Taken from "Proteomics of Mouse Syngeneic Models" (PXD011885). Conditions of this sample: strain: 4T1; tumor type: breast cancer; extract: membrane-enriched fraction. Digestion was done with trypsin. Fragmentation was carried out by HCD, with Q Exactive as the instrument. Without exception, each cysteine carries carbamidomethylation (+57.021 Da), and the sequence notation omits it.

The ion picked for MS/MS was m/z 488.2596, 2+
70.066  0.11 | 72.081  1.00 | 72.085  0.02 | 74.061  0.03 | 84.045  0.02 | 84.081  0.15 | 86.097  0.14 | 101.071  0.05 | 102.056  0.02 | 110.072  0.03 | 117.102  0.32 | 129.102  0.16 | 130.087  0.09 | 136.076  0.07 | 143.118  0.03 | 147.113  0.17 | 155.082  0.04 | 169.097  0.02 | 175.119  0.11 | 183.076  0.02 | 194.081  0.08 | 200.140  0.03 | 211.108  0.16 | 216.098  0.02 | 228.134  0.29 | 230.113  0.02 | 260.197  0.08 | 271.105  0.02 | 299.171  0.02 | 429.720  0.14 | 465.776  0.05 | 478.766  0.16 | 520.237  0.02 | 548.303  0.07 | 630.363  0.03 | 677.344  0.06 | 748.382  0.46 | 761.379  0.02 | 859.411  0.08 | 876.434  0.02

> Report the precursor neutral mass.
Neutral mass = 2 × (m/z − 1.00728) = 974.505 Da.

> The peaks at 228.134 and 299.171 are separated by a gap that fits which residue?
The spacing of 71.037 matches alanine (A), whose residue mass is 71.037.

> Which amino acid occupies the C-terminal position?
It is lysine (K).

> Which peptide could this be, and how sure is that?
VQAESNSIK
Estimated confidence: very strong

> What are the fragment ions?
72.081 = immonium V | 84.045 = immonium E-H2O | 84.081 = immonium K-NH3 | 86.097 = immonium L/I | 101.071 = immonium Q | 102.056 = immonium E | 129.102 = y1-H2O | 130.087 = y1-NH3 | 147.113 = y1 | 200.140 = a2 | 211.108 = b2-NH3 | 228.134 = b2 | 260.197 = y2 | 299.171 = b3 | 429.720 = y8-H2O++ | 548.303 = y5 | 677.344 = y6 | 748.382 = y7 | 859.411 = y8-NH3 | 876.434 = y8

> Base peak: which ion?
Ion immonium V is the peak at m/z 72.081: the immonium ion of valine.

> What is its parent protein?
Fibronectin type-III domain-containing protein 3A (Fndc3a, Q8BX90), residues 347 to 355.